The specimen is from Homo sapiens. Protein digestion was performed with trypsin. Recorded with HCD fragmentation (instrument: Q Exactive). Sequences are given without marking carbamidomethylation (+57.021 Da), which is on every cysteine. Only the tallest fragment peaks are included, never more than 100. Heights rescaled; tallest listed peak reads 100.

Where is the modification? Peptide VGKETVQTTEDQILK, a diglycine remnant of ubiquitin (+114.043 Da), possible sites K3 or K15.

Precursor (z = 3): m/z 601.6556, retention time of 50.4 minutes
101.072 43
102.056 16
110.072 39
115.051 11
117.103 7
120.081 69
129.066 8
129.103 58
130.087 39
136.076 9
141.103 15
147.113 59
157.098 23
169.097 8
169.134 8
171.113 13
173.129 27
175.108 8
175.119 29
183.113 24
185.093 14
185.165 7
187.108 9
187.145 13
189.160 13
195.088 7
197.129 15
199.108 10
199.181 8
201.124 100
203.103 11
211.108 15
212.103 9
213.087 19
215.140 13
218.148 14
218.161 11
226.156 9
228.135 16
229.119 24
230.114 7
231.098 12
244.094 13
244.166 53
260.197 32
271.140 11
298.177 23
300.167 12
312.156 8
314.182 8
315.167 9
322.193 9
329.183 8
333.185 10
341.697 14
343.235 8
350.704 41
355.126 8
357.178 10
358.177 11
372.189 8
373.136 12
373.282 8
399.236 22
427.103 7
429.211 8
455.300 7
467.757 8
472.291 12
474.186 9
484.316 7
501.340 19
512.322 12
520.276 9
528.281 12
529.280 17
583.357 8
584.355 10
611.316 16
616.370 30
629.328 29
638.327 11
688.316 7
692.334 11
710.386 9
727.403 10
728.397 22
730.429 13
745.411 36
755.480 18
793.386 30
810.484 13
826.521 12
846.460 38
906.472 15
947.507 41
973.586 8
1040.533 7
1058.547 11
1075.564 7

VGK[+114.0429]ETVQTTEDQILK, with K3 as the site. The evidence from y1 at 147.113, y7 at 846.460 and y8 at 947.507 fits K3 and not K15.

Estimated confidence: almost certain, 99%
Fragment matches: [(101.072, "imm. Q"), (102.056, "imm. E"), (129.103, "a2"), (130.087, "y1-NH3"), (147.113, "y1"), (157.098, "b2"), (187.145, "y3++"), (260.197, "y2"), (315.167, "b5++"), (329.183, "internal TVQ"), (355.126, "internal EDQ-H2O"), (357.178, "internal DQI"), (373.136, "internal EDQ"), (373.282, "y3"), (399.236, "b3"), (429.211, "internal GK[+114.0429]E"), (474.186, "internal TEDQ"), (484.316, "y4-NH3"), (501.340, "y4"), (528.281, "b4"), (529.280, "y9-H2O++"), (611.316, "b5-H2O"), (616.370, "y5"), (629.328, "b5"), (710.386, "b6-H2O"), (727.403, "y6-H2O"), (728.397, "b6"), (745.411, "y6"), (846.460, "y7"), (947.507, "y8"), (1040.533, "b9-H2O"), (1058.547, "b9"), (1075.564, "y9")]